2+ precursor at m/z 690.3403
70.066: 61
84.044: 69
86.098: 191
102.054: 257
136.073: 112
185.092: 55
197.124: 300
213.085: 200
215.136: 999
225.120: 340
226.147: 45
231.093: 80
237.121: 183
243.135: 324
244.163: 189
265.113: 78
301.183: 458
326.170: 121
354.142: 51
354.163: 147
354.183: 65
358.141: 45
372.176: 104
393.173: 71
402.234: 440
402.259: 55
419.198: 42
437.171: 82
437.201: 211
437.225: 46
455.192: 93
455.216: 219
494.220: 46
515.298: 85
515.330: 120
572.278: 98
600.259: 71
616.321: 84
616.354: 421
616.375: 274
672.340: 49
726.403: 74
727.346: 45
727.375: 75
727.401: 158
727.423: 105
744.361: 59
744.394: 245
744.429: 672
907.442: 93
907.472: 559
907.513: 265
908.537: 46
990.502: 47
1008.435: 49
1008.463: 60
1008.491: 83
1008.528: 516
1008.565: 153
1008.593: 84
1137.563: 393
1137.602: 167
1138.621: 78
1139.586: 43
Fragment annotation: 244.16 -> y2 +PK, 301.18 -> y3 +G, 402.23 -> y4 +T, 515.33 -> y5 +L, 616.38 -> y6 +T, 744.43 -> y7 +Q, 907.47 -> y8 +Y, 1008.53 -> y9 +T, 1137.56 -> y10 +E, 243.14 -> b2 +EL, 372.18 -> b3 +E, 726.40 -> y7-H2O, 727.40 -> y7-NH3, 990.50 -> y9-H2O, 225.12 -> b2-H2O, 354.16 -> b3-H2O, 455.22 -> b4-H2O, 102.05 -> a1, 215.14 -> a2, 213.09 -> internal ET-H2O, 231.09 -> internal ET, 237.12 -> internal TY-CO, 265.11 -> internal TY, 393.17 -> internal TYQ, 494.22 -> internal TYQT, 70.07 -> immonium P, 84.04 -> immonium E-H2O, 86.10 -> immonium L/I, 136.07 -> immonium Y
Ranked matches:
1) ELETYQTLTGPK | firm
Modifications: none | Formula: C61H98N14O22 | Theoretical neutral mass: 1378.6980 Da | Precursor mass error: -23.2 ppm | Matched intensity: 67% | Bonds covered: 9 of 11 | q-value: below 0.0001 | Protein: Dyp-type peroxidase family (Lreu_1546, A5VLR7) | Residues: 84-95 | Taxon: Limosilactobacillus reuteri | Neutral mass: 1378.666 Da | Stretches of unproven order: E1-L2, P11-K12

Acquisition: Sample details: organism: Lactobacillus reuteri; strain: ATCC 23272; material: cell pellet; time: 60 h growth; medium: MRS broth, anaerobic. The peptides come from proteins digested with trypsin. The peptides were measured on TripleTOF 5600.